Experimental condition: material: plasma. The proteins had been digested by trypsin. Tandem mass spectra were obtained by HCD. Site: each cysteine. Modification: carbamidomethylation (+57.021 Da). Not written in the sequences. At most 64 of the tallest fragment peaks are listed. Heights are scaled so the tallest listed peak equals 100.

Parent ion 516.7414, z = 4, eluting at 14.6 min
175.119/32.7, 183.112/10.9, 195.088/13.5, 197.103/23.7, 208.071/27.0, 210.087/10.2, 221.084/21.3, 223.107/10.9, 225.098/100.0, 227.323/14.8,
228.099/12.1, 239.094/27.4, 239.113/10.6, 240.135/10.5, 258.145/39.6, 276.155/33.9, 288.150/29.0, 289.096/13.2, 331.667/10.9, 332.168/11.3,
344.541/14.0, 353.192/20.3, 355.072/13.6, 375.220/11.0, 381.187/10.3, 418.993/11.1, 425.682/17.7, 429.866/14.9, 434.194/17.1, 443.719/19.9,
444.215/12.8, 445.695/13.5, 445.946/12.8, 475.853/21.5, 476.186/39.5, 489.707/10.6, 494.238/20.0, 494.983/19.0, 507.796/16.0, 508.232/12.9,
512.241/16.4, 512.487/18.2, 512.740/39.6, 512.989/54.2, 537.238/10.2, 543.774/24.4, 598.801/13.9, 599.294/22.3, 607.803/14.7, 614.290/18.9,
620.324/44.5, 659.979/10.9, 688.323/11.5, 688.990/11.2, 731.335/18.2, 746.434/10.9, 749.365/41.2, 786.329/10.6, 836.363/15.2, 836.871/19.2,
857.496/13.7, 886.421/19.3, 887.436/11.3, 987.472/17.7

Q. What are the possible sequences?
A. SHKSYSCQVTHEGSTVEK - 99%

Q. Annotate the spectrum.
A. 197.103 a2, 225.098 b2, 239.113 int. TH, 258.145 y2-H2O, 276.155 y2, 289.096 int. CQ, 353.192 b3, 375.220 y3, 425.682 b7^2, 443.719 y8^2, 489.707 b8^2, 494.238 y9^2, 494.983 y17^4, 512.241 precursor-H2O^4, 512.487 precursor-NH3^4, 512.740 precursor-NH3^4 isotope, 512.989 precursor-NH3^4 2nd isotope, 543.774 y10^2, 598.801 y11-H2O^2, 599.294 y11-NH3^2, 607.803 y11^2, 620.324 y6, 731.335 y13^2, 749.365 y7, 786.329 b14-NH3^2, 836.363 b15-H2O^2, 836.871 b15-H2O^2 isotope, 886.421 y8, 987.472 y9